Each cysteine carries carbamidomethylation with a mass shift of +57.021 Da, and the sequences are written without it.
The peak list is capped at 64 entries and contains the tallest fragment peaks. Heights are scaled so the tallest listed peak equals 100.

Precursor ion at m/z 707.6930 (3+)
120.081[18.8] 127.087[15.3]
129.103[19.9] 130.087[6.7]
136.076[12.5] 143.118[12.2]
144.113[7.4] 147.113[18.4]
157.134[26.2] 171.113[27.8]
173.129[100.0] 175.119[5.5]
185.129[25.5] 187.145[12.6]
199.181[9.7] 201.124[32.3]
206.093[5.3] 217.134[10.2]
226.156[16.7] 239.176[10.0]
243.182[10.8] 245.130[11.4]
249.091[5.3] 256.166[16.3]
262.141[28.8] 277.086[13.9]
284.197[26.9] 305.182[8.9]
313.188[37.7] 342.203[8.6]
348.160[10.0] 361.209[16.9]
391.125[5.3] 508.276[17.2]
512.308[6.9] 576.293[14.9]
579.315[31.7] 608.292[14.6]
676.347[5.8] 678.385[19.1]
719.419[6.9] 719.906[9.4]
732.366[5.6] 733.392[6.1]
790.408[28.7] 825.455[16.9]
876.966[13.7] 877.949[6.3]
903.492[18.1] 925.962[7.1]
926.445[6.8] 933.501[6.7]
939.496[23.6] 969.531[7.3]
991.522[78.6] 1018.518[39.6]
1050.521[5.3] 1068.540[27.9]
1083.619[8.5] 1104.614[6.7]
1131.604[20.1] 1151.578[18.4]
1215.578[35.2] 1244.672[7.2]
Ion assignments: none
Interpretation: unidentified

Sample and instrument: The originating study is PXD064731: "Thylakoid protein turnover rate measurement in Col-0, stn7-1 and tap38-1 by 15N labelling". The sample is from Arabidopsis thaliana. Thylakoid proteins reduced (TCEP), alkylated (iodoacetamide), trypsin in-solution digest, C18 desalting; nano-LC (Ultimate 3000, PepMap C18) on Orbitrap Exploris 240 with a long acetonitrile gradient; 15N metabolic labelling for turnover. Recorded for this sample: strain: Col-0; genotype: wild type; treatment: 15N metabolic labelling. The digesting enzyme was trypsin. Instrument = Orbitrap Exploris 240; fragmentation = HCD.